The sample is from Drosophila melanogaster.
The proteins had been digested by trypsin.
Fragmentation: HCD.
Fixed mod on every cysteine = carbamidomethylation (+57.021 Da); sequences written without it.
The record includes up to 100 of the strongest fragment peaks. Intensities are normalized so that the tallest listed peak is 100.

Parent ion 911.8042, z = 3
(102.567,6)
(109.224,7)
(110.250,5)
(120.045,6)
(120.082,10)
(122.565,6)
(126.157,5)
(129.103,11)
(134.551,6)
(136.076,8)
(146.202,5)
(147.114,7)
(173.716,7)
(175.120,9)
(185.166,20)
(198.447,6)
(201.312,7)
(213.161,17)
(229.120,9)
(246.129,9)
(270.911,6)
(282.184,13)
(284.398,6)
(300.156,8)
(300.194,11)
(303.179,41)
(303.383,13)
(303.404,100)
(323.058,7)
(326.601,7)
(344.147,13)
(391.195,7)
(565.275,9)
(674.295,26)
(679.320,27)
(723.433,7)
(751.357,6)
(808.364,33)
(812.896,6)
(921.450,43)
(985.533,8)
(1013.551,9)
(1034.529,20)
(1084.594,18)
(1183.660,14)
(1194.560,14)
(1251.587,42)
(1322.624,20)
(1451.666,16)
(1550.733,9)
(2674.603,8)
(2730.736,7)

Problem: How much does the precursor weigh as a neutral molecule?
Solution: 2732.391 Da, found by subtracting 1.00728 from the m/z and multiplying the difference by 3.

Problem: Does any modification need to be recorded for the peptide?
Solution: None.

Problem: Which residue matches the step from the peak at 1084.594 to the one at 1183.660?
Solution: The gap equals 99.066 and corresponds to valine (V), which has a residue mass of 99.068.

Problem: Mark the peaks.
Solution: imm F (120.082) | y1 (175.120) | a2 (185.166) | b2 (213.161) | internal EV (229.120) | b3-18 (282.184) | internal VEA (300.156) | b3 (300.194) | y2 (303.179) | internal VDE (344.147) | y4 (565.275) | y5 (679.320) | y6 (808.364) | y7 (921.450) | b10 (1013.551) | y8 (1034.529) | b11 (1084.594) | b12 (1183.660) | y9 (1194.560) | y10 (1251.587) | y11 (1322.624) | y12 (1451.666) | y13 (1550.733)

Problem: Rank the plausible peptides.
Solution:
1) VLSVDEVTGIAVVEAGCILENFDQR	99%

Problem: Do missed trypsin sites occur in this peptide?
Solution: None.

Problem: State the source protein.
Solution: D-2-hydroxyglutarate dehydrogenase, mitochondrial (CG3835, A0A0F6QCQ6), residues 170 to 194 (not unique: other genes encoding it, 1).

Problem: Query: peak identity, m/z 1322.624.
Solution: At m/z 1322.624: y11, corresponding to the last 11 residues (AGCILENFDQR), charge 1+.

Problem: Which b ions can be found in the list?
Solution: b2, b3, b10, b11 and b12.